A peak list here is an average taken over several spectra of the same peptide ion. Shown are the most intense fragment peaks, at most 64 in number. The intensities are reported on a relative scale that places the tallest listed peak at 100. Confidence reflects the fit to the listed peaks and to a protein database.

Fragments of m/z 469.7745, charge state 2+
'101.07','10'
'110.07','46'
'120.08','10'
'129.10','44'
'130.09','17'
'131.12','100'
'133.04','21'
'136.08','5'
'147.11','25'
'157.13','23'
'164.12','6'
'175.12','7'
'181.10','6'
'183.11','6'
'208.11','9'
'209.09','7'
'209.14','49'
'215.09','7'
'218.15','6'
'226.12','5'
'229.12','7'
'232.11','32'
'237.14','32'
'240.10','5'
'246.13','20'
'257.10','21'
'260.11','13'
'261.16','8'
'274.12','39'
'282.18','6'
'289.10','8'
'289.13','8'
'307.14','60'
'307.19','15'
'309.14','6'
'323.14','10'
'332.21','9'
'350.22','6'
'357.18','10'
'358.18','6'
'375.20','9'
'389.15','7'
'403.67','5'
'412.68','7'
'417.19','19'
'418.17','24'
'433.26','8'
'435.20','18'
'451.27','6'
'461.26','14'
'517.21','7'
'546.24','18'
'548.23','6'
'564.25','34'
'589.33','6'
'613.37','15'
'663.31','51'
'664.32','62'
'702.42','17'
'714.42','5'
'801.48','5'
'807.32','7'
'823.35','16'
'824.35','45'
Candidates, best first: {"HVITINNK": 0.99}
Mods: none; Chemical formula: C41H71N13O12; Monoisotopic mass: 937.5345 Da; Share of listed intensity explained: 27%; Residues the ladder does not order: none
What each peak is: a2 = 209.14 | imm(H) = 110.07 | y1-18 = 129.10 | b2 = 237.14 | y1 = 147.11 | y1-17 = 130.09 | y6 = 702.42 | p-17^2 = 461.26 | b3-18 = 332.21 | y3 = 375.20 | y2 = 261.16 | b4-18 = 433.26 | y5 = 589.33 | b4 = 451.27 | y3-17 = 358.18 | b3 = 350.22 | y7 = 801.48

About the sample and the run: Sample origin: Escherichia coli. Fragmentation mode: HCD.